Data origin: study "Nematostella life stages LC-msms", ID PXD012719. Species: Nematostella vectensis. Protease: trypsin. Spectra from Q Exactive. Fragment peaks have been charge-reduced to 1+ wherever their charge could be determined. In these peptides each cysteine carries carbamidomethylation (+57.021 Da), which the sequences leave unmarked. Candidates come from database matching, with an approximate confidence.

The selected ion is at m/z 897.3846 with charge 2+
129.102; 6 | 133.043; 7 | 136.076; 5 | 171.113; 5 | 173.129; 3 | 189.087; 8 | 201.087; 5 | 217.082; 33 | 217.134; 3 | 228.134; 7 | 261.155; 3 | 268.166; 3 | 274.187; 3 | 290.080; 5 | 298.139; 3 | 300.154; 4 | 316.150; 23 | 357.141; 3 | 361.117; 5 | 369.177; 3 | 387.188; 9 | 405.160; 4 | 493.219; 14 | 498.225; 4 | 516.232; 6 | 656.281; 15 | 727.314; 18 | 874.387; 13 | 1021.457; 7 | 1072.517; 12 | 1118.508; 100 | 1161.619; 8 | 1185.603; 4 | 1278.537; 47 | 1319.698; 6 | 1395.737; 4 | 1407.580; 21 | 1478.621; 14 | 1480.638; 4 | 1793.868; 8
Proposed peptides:
1. SEVAECPFFAYGCTR (almost certain, 99%)
Modified residues: only the fixed ones | Precursor error: -0.1 ppm | Intensity explained: 82% | Backbone bonds with an ion: 10 of 14 | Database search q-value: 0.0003 | Source protein: Uncharacterized protein (NEMVEDRAFT_v1g210724, A7SDT8) | Taxon: Nematostella vectensis
Fragment annotation: 133.043 immonium C(cam) | 136.076 immonium Y | 171.113 int(VA) | 189.087 a2 | 201.087 int(AE) | 217.082 b2 | 290.080 int(EC) | 298.139 b3-H2O | 300.154 int(EVA) | 316.150 b3 | 361.117 int(AEC) | 369.177 b4-H2O | 387.188 b4 | 405.160 int(CPF) | 493.219 y4 | 516.232 b5 | 656.281 y5 | 727.314 y6 | 874.387 y7 | 1021.457 y8 | 1118.508 y9 | 1278.537 y10 | 1407.580 y11 | 1478.621 y12